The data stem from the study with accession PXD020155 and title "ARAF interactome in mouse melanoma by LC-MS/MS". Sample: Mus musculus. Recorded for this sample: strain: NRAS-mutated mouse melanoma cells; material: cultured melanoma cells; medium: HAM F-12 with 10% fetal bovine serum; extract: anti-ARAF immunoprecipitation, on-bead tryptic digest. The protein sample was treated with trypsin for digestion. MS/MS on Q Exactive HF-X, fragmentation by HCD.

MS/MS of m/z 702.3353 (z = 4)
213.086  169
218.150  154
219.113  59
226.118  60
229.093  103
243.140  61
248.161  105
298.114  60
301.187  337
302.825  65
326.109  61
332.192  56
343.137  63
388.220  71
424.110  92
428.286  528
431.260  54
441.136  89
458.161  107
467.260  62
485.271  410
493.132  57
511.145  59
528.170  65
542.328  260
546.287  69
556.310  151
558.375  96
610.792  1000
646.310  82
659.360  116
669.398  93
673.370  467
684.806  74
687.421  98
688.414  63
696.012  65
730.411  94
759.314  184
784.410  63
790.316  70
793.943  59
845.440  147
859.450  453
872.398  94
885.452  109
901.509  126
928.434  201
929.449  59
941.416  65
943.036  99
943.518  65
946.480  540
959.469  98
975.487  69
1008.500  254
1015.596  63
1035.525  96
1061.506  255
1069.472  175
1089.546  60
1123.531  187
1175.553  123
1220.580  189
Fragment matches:
y(3) 301.187
y(4) 388.220
y(5) 485.271
y(5)²⁺ 243.140
y(6) 556.310
y(7) 669.398
b(7) 759.314
b(8) 872.398
b(19)²⁺ 1069.472
y(5)-H2O 467.260
b(2)-H2O 226.118
b(9)-H2O 941.416
Candidate: DKEAEADLSFQSFHSTQTDLAPSPGK
Est. probability: 90%
Mods: none
Elemental formula: C121H184N32O45
Monoisotopic mass: 2805.3093 Da
Intensity explained: 18%
Observed mass: 2805.312 Da
Order not shown by the fragments: D1-D7, S9-D19, P24-K26
Probably mixed in: GGNNDSWMNPLAK [z=2] - y(2) 218.150, b(3) 229.093, b(4) 343.137, y(4) 428.286, b(5) 458.161, y(5) 542.328, y(6) 673.370, y(7) 859.450, y(8) 946.480, y(9) 1061.506, y(10) 1175.553